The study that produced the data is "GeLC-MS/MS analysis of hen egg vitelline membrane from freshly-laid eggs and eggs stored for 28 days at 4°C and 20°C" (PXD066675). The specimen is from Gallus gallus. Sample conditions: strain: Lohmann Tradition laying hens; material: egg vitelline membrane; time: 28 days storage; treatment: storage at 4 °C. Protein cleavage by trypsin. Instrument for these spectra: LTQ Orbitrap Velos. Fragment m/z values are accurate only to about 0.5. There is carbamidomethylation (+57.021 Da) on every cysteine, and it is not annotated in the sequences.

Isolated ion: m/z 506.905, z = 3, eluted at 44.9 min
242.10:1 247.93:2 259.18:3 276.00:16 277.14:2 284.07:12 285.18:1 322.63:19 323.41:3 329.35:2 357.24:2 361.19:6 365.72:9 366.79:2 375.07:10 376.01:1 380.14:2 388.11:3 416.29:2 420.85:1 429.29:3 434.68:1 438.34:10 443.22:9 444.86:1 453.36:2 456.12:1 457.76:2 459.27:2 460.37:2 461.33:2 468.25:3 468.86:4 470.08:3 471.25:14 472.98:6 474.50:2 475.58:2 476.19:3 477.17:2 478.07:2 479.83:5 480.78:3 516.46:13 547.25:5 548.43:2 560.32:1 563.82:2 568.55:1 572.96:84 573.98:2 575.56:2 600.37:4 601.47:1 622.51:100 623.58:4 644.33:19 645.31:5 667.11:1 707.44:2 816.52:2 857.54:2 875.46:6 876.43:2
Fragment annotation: b(2) = 276.00, y(5)++ = 322.63, y(2) = 361.19, b(3) = 375.07, b(3) isotope = 376.01, b(8)++ = 438.34, y(9)++ = 516.46, y(4) = 547.25, y(4) isotope = 548.43, y(10)++ = 572.96, y(11)++ = 622.51, y(5) = 644.33, y(5) isotope = 645.31, b(8) = 875.46, b(8) isotope = 876.43
Assignment: DCVLSKGDPGEWR
Reliability: firm
PTMs: only the fixed ones; Monoisotopic mass: 1517.6933 Da; Precursor neutral mass: 1517.693 Da; Residues the ladder does not order: D1-C2, S5-D8, G10-E11, W12-R13